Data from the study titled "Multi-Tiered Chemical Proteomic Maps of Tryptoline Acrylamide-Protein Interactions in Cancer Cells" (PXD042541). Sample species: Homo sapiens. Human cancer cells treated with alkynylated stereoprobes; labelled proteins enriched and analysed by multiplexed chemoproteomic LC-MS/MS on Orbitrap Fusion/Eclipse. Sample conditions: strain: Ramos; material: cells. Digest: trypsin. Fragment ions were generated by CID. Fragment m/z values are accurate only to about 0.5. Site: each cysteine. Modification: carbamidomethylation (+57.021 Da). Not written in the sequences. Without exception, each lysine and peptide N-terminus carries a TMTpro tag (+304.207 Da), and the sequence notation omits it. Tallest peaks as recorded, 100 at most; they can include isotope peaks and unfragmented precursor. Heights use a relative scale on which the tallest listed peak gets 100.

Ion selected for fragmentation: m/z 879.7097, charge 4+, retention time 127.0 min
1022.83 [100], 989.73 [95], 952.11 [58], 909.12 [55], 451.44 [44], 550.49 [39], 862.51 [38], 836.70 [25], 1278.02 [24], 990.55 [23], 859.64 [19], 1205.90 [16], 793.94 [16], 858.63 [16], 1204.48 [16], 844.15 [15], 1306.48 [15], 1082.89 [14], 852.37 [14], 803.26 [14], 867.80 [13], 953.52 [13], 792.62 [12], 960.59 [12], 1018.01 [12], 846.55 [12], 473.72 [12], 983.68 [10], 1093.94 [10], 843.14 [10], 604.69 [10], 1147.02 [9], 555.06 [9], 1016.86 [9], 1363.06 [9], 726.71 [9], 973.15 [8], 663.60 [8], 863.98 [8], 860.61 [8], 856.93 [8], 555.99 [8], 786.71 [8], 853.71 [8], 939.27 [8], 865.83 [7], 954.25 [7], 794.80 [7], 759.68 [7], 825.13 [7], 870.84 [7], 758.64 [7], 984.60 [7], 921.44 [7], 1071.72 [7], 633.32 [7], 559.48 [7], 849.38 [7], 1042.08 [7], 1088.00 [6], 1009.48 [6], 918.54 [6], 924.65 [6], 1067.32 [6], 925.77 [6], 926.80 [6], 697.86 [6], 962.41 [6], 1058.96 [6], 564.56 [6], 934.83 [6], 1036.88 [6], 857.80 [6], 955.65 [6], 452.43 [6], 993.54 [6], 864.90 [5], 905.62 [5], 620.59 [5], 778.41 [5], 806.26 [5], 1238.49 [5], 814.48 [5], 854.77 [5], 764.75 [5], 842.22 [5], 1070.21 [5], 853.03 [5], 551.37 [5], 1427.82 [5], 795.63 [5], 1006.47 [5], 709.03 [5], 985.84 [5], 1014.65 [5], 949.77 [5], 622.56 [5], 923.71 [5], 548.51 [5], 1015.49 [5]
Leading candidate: EAQFGTTAEIYAYREEQDFGIEIVK
How sure: very high
Alternatives: none found
Mods: only the fixed ones
Chemical formula: C147[13C]14H245N33[15N]4O50
Matched intensity: 21%
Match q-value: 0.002
Source protein: Protein cereblon (CRBN, Q96SW2)
Protein positions: 132-156
Precursor neutral mass: 3514.810 Da
Explained peaks: y1 = 451.44, y2 = 550.49, b19++ = 1278.02, b12++ = 793.94, b18++ = 1204.48, b20++ = 1306.48, y15++ or b16++ = 1082.89, b14++ = 953.52, y4 = 792.62, b15++ = 1018.01, b17++ = 1147.02, b21++ = 1363.06, y3 = 663.60, b3 = 633.32, y1 iso1 = 452.43, y5 = 905.62, y2 iso1 = 551.37